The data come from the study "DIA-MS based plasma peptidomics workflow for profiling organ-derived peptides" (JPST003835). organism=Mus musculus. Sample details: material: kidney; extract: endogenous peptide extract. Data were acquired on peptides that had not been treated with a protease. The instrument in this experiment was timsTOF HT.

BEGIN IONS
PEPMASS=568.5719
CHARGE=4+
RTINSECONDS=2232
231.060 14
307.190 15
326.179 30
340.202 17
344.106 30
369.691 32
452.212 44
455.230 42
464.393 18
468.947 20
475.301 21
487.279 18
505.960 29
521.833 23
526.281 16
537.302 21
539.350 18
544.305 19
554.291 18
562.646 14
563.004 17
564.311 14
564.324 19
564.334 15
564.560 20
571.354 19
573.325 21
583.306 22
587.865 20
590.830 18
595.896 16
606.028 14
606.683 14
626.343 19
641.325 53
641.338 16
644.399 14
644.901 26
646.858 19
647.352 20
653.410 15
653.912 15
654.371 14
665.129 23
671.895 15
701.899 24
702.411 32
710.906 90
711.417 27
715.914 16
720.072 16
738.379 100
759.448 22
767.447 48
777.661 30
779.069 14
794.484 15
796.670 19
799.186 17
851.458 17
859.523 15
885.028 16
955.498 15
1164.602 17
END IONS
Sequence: [Acetyl]-ADDLKRFLYKKLPSVEGLH 99%
Matched intensity: 45%; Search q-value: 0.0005; Source protein: Ragulator complex protein LAMTOR3 (Lamtor3, O88653); Position in protein: 2-20; Protein's organism: Mus musculus; Measured neutral mass: 2270.258 Da
Peak assignments: int. DD at 231.060, y3 at 326.179, b3 at 344.106, y7^2 at 369.691, y4 at 455.230, b13^3 at 544.305, y5 at 554.291, y14^3 at 563.004, precursor-NH3^4 at 564.311, precursor-NH3^4 M+1 at 564.560, b14^3 at 573.325, int. PSVEGL at 583.306, y6 at 641.325, b10^2 at 646.858, b11-H2O^2 at 701.899, b11^2 at 710.906, y18^3 at 720.072, y7 at 738.379, b12^2 at 767.447, y8 at 851.458, b9 at 1164.602